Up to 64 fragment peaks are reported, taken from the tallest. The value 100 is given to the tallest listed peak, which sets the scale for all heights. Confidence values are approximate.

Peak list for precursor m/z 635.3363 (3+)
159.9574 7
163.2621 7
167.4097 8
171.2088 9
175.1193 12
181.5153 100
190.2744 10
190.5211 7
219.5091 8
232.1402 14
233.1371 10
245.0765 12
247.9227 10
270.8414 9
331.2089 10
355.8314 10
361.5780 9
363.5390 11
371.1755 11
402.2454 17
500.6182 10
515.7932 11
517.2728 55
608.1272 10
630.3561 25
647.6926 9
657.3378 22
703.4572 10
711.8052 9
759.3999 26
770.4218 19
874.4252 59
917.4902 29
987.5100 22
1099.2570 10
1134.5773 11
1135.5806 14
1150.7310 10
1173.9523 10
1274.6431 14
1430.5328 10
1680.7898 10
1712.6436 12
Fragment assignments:
ion	m/z
y(1)	175.1193
y(2)	232.1402
int(DE)	245.0765
y(3)	331.2089
int(PC[Carbamidomethyl]I)	371.1755
y(4)	402.2454
b(9)^2	515.7932
y(5)	517.2728
y(6)	630.3561
b(6)	657.3378
y(7)	759.3999
b(7)	770.4218
y(8)	874.4252
b(8)	917.4902
y(9)	987.5100
y(10)	1134.5773
y(10)+i	1135.5806
b(11)	1274.6431
Match: SKAPC[Carbamidomethyl]IIFIDEIDAVGR
Reliability: 0.99
Chemical formula: C84H138N22O26S; Calculated monoisotopic mass: 1902.9873 Da; Intensity explained: 54%; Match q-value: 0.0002

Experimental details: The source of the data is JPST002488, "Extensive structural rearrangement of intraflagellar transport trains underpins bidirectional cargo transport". The analysed material came from Chlamydomonas reinhardtii. Sample details: strain: CC-4422 (dhc1b-3, mt+); genotype: dhc1b-3 temperature-sensitive dynein-2 heavy chain mutant; material: cilia; treatment: 34 °C for 10 hours, in situ DSSO cross-linking; medium: Tris-acetate-phosphate (TAP); extract: DSSO cross-linked peptides, size exclusion chromatography fraction; fraction: SEC C4. Proteins were cut into peptides with trypsin. Run on Orbitrap Eclipse.